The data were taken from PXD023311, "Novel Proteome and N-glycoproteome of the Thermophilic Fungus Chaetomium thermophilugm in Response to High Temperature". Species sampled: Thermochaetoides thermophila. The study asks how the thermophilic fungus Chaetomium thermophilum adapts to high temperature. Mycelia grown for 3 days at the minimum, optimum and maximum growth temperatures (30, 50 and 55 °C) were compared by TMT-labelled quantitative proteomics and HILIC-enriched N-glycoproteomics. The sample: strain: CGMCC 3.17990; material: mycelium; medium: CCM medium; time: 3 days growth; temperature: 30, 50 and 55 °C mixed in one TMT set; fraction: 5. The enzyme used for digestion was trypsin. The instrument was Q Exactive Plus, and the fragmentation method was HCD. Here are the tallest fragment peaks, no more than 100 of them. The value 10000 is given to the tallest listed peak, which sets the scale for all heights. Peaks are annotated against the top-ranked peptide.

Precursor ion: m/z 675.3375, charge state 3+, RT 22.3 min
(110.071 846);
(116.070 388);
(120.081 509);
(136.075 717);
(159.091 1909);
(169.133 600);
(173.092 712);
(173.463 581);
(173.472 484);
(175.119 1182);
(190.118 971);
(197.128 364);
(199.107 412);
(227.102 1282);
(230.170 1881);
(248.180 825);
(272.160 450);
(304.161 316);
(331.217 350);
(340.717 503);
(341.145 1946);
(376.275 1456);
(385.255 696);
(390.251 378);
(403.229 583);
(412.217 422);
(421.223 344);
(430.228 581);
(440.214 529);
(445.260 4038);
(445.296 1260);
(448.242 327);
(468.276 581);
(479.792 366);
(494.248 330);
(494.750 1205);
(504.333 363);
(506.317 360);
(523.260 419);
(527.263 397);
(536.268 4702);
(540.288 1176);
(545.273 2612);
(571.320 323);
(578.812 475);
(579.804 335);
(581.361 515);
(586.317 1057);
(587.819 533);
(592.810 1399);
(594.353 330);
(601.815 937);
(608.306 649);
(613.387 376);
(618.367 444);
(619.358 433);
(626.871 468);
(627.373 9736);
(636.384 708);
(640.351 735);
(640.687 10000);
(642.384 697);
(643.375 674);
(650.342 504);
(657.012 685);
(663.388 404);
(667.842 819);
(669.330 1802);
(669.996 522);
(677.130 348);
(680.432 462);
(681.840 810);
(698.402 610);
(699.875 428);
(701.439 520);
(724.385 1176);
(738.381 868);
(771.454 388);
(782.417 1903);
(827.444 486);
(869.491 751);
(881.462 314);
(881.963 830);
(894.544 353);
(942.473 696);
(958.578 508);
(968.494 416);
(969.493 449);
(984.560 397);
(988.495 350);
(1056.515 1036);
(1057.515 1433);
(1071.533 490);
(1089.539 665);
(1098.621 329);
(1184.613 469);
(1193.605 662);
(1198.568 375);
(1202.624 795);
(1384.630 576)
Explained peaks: {"b(2)+": 445.260, "immonium W": 159.091, "y(6)+": 782.417, "intact tag": 230.170, "y(5)+": 669.330, "y(1)+": 175.119, "y(4)+": 540.288, "b(8)+": 1056.515, "immonium H": 110.071, "b(7)+": 942.473, "b(5)+": 698.402, "y(3)+": 403.229, "b(6)+": 827.444, "y(7)+ iso1": 969.493, "y(4)-NH3+": 523.260, "y(7)+": 968.494, "b(1)+": 331.217, "y(2)+": 304.161}
Call: [+229.1629]-TNPVGEDNWLEHVER
Confidence: 0.99
PTMs: a TMT 6/10/11-plex tag on the N-terminus
Monoisotopic mass: 2022.9962 Da
Mass error: -2.7 ppm
Share of listed intensity explained: 21%
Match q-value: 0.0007
Protein: U4/U6 snRNA-associated-splicing factor PRP24 (CTHT_0047040, G0S9S9)
Location: 2-16
Organism: Chaetomium thermophilum
Observed mass: 2022.991 Da